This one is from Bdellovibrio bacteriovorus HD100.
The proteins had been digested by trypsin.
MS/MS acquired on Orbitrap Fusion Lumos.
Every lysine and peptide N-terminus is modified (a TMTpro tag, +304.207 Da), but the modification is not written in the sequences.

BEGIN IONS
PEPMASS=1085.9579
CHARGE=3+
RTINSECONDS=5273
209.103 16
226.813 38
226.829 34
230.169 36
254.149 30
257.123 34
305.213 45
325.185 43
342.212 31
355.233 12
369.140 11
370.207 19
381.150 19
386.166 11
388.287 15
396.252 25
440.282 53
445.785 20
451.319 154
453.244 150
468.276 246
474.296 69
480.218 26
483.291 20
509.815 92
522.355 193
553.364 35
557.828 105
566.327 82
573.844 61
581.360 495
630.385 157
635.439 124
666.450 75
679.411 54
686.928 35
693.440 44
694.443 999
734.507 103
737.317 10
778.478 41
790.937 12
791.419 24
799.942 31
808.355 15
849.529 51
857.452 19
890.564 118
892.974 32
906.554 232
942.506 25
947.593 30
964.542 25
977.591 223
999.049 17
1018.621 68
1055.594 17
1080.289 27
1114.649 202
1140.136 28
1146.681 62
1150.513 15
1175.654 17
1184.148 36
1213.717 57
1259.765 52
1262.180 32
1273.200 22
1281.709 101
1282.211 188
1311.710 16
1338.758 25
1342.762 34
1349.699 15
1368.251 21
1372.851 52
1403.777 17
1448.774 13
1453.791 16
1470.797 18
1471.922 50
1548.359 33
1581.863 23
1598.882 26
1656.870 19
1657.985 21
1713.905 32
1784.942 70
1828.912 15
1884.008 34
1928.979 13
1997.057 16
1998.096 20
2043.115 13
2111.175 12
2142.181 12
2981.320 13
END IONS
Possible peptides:
1) YLIPVGAQLLVADQQEVHAGDVIAK (prob. 99%)
Elemental formula: C136[13C]14H245N33[15N]4O42
Monoisotopic mass: 3254.8524 Da
Error: -0.2 ppm
Explained intensity: 80%
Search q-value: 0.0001
Organism: Bdellovibrio bacteriovorus
Annotated peaks: int(HA) (209.103); int(PVG) (254.149); int(QQ) (257.123); intact tag (305.213); int(PVGA) (325.185); int(QLL) (355.233); int(GAQL) (370.207); int(HAGD) (381.150); int(QQE) (386.166); a(1) (440.282); y(1) (451.319); int(PVGAQ) (453.244); b(1) (468.276); y(2) (522.355); a(2) (553.364); y(8)^2+ (557.828); int(PVGAQL) (566.327); b(2) (581.360); y(3) (635.439); a(3) (666.450); b(3) (694.443); y(4) (734.507); y(12)-H2O^2+ (790.937); y(12)^2+ (799.942); y(5) (849.529); y(13)^2+ (857.452); b(5) (890.564); y(14)^2+ (892.974); y(6) (906.554); y(15)^2+ (942.506); b(6) (947.593); y(7) (977.591); y(16)^2+ (999.049); b(7) (1018.621); y(17)^2+ (1055.594); precursor-NH3^3+ (1080.289); y(8) (1114.649); b(18)^2+ (1140.136); b(8) (1146.681); b(19)^2+ (1175.654); y(9) (1213.717); b(9) (1259.765); y(22)-NH3^2+ (1273.200); y(22)^2+ (1281.709); y(22)^2+ iso1 (1282.211); y(10) (1342.762); b(10) (1372.851); y(11)-NH3 (1453.791); b(11) (1471.922); y(12)-NH3 (1581.863); y(12) (1598.882); b(13) (1657.985); y(13) (1713.905); y(14) (1784.942); y(15) (1884.008)